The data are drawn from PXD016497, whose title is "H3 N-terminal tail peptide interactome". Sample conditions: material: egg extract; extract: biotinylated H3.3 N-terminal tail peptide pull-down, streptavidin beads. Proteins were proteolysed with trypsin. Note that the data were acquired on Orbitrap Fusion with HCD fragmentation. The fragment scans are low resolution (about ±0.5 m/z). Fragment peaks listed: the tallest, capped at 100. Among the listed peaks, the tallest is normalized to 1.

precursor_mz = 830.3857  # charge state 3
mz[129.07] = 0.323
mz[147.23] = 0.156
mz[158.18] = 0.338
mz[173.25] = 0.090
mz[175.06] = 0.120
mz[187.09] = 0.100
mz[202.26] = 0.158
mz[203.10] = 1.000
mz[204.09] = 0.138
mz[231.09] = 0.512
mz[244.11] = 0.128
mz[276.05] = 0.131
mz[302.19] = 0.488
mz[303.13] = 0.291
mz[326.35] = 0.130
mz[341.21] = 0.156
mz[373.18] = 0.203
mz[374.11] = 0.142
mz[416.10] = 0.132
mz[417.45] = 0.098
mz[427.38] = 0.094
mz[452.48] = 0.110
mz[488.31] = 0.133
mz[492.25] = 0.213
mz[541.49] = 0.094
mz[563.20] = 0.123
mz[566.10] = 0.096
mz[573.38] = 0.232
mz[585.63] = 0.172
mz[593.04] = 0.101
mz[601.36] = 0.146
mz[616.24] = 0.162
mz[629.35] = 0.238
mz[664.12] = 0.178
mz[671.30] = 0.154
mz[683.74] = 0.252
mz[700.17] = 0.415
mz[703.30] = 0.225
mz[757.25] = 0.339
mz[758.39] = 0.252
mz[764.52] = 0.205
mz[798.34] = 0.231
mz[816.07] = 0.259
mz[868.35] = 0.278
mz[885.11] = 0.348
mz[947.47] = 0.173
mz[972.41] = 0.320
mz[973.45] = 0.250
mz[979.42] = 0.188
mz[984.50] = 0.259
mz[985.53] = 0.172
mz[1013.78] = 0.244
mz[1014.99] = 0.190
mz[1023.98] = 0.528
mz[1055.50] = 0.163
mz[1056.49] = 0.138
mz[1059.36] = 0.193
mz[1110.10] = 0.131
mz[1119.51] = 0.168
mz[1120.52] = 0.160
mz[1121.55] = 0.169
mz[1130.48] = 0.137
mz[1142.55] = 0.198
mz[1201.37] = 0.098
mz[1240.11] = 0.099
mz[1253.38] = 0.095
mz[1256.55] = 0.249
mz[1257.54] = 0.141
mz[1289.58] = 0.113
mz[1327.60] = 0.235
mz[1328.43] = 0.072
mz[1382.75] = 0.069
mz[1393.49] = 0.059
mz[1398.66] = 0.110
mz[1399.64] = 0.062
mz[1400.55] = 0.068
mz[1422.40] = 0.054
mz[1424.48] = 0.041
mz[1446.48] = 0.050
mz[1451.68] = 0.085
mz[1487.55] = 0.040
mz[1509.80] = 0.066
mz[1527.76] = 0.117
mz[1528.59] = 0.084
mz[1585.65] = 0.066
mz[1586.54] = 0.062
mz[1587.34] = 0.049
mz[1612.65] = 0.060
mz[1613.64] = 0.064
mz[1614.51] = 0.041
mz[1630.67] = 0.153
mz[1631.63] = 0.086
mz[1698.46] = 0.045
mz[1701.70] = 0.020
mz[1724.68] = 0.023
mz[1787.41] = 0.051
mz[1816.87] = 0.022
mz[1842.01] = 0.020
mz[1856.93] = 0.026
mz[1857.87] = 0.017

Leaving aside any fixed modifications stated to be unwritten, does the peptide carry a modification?
No, nothing to report.

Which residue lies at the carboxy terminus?
Lysine (K).

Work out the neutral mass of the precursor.
Multiplying (m/z − 1.00728) by 3 gives a neutral mass of 2488.135 Da.

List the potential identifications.
MVAAATSNLCEAANSAVQGHASEEK 0.99

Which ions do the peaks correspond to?
y(1)-H2O+ 129.07, y(1)+ 147.23, b(4)++ 187.09, a(2)+ 203.10, b(2)+ 231.09, y(2)+ 276.05, b(3)+ 302.19, b(4)+ 373.18, y(4)+ 492.25, y(5)+ 563.20, y(6)+ or y(14)++ 700.17, y(7)+ 757.25, y(15)++ 764.52, y(16)++ 816.07, y(8)-NH3+ 868.35, y(9)+ 984.50, y(9)+ isotope 985.53, y(10)+ 1055.50, y(10)+ isotope 1056.49, y(21)++ 1059.36, y(23)++ 1130.48, y(11)+ 1142.55, y(12)+ 1256.55, y(12)+ isotope 1257.54, y(13)+ 1327.60, y(13)+ isotope 1328.43, y(14)+ 1398.66, y(14)+ isotope 1399.64, b(16)-H2O+ 1487.55, y(15)-H2O+ 1509.80, y(15)+ 1527.76, y(15)+ isotope 1528.59, y(16)-H2O+ 1612.65, y(16)+ 1630.67, y(16)+ isotope 1631.63, y(18)+ 1857.87